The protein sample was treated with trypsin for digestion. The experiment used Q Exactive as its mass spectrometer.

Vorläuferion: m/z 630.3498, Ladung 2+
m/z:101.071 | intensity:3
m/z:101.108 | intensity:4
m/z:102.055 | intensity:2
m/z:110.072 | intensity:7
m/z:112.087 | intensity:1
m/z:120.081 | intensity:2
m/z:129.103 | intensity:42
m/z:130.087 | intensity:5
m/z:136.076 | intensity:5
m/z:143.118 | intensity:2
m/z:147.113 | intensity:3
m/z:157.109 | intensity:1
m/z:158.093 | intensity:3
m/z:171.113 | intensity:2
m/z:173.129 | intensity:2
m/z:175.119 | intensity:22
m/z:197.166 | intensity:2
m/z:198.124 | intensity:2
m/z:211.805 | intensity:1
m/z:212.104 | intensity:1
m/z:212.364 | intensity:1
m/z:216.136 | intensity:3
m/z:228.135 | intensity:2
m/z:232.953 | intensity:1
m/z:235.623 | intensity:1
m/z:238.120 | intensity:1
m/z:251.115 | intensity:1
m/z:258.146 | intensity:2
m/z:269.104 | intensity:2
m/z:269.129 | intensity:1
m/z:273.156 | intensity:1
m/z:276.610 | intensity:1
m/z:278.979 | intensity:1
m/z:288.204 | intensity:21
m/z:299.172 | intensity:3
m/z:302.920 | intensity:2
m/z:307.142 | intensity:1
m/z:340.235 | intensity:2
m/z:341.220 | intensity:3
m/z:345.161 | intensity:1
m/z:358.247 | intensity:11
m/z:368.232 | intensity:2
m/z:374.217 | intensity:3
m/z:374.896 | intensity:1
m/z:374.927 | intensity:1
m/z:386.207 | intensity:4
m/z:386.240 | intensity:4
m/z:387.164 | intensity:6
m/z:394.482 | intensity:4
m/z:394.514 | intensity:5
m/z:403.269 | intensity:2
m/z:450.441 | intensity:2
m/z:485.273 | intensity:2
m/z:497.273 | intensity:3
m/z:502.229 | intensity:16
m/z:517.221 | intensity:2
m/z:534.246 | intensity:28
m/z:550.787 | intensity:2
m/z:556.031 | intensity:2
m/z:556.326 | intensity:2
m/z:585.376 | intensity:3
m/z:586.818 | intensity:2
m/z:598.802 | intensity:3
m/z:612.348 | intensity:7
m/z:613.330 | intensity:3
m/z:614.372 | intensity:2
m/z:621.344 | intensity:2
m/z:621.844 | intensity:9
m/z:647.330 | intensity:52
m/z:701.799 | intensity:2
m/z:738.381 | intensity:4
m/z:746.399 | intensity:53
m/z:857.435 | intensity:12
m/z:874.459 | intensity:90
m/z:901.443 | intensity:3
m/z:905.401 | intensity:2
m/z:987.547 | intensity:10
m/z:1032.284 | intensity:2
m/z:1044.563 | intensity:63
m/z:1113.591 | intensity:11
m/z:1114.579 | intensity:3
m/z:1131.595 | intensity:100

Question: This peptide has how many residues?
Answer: 12 residues.

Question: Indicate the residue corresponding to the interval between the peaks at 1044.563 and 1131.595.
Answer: The distance between the peaks is 87.032, which fits the residue mass of serine (S), 87.032.

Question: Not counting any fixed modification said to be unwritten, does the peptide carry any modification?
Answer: Yes. To report: carbamidomethylation on C8.

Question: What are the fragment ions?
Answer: y1 +R 175.119 | y4 +AAG 374.217 | y5 +C(+57.02) 534.246 | y6 +I 647.330 | y7 +V 746.399 | y8 +Q 874.459 | y9 +I 987.547 | y10 +G 1044.563 | y11 +S 1131.595 | b2 +KS 216.136 | b3 +G 273.156 | b4 +I 386.240 | y1-18 157.109 | y1-17 158.093 | y5-17 517.221 | y8-17 857.435 | y11-18 1113.591 | y11-17 1114.579 | b2-18 198.124 | b4-18 368.232 | b5-17 497.273 | a1 101.108 | a4 358.247 | precursor-18^2 621.344 | GI-28 internal 143.118 | GI internal 171.113 | QV internal 228.135 | SGI internal 258.146 | GIQ internal 299.172 | IQV internal 341.220 | IC(+57.02)A internal 345.161 | SGIQ internal 386.207 | imm Q 101.071 | imm R-17 112.087

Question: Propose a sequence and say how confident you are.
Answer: KSGIQVIC(+57.02)AAGR (confident)

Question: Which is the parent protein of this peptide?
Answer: Uridylate kinase (FUT82_03945, A0A0B7GRS4, Treponema phagedenis), residues 197 to 208.

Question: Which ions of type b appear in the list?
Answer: b2, b3 and b4.